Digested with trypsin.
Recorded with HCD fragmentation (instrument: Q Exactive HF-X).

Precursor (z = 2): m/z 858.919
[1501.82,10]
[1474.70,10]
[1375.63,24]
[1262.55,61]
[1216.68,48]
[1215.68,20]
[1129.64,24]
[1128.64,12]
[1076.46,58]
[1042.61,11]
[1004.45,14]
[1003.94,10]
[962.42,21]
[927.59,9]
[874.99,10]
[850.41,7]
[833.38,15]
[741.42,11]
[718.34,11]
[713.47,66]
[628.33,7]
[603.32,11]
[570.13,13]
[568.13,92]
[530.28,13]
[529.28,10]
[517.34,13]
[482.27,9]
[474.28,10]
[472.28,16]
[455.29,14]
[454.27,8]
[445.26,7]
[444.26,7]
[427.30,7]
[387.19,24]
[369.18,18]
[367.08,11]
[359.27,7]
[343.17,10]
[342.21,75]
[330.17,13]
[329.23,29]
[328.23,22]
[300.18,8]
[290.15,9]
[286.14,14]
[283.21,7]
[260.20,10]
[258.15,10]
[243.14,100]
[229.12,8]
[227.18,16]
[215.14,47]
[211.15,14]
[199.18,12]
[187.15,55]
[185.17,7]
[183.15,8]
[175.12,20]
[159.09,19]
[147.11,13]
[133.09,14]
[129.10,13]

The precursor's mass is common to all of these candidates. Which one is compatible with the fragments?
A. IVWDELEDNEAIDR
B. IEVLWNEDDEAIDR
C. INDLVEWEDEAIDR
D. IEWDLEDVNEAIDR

Best fit: B
b and y ions with a match: 4 for A, 14 for B, 6 for C and 6 for D.

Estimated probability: 0.99
Peak annotations: 159.09 is imm. W; 175.12 is y1; 215.14 is a2; 243.14 is b2; 290.15 is y2; 342.21 is b3; 427.30 is a4; 455.29 is b4; 474.28 is y4; 603.32 is y5; 718.34 is y6; 833.38 is y7; 850.41 is prec-NH3++; 962.42 is y8; 1076.46 is y9; 1262.55 is y10; 1375.63 is y11; 1474.70 is y12